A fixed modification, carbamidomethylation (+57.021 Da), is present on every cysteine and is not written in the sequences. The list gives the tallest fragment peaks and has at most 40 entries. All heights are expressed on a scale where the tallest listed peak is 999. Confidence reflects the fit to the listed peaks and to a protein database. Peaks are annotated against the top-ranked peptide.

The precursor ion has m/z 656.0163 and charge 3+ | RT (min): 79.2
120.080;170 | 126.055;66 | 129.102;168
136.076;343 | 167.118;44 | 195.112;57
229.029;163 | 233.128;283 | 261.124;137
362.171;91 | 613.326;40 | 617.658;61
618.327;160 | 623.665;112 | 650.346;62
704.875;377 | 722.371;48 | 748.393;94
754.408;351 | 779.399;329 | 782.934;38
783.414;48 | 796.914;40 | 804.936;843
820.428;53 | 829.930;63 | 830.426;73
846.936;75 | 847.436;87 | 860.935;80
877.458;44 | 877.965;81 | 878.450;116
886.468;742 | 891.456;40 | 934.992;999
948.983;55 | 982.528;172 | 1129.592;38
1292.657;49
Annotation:
704.875 → y12^2+
754.408 → y13^2+ +V
804.936 → y14^2+ +T
886.468 → y15^2+ +Y
934.992 → y16^2+ +P
623.665 → y16^3+
195.112 → b2 +PP
820.428 → b7
846.936 → b14^2+
982.528 → y9-NH3
1129.592 → y10-NH3
1292.657 → y11-NH3
877.458 → y15-H2O^2+
167.118 → a2
650.346 → parent-NH3^3+
233.128 → internal PY-CO
261.124 → internal PY
362.171 → internal PYT
120.080 → imm(F)
136.076 → imm(Y)
847.436 → b14^2+ iso1
877.965 → y15-H2O^2+ iso1
What it could be:
  PPYTVVYFPVRGRCAAL [probable]
Formula: C92H140N24O22S
Calculated monoisotopic mass: 1965.0295 Da
Precursor error: -1.2 ppm
Explained intensity: 76%
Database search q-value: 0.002
Protein match: Glutathione S-transferase P (GSTP1, P09211)
Location: 2-18
Species: Homo sapiens
Observed mass: 1965.027 Da

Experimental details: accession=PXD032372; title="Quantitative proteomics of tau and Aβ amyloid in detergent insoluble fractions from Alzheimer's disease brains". This one is from Homo sapiens. Conditions of this sample: material: frontal cortex; clinical group: Alzheimer's disease. The peptides come from proteins digested with Lys-N. The fragmentation method was HCD, and the measurements were made on Orbitrap Eclipse.